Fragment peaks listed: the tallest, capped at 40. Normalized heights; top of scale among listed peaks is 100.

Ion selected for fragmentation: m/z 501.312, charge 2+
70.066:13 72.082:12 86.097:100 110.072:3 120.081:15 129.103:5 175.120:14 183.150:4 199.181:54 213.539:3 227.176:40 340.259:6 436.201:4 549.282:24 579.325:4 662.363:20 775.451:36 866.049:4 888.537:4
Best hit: ILLLLTC[Carbamidomethyl]R - 0.99
Calculated monoisotopic mass: 1000.6103 Da
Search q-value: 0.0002
Peak assignments: imm. L/I at 86.097, y1 at 175.120, a2 at 199.181, b2 at 227.176, b3 at 340.259, y3 at 436.201, y4 at 549.282, y5 at 662.363, y6 at 775.451, y7 at 888.537

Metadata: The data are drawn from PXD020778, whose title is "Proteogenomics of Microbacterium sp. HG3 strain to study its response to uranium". The analysed material came from Microbacterium sp. Sample details: strain: HG3. Protein cleavage by trypsin. The instrument used was Q Exactive HF.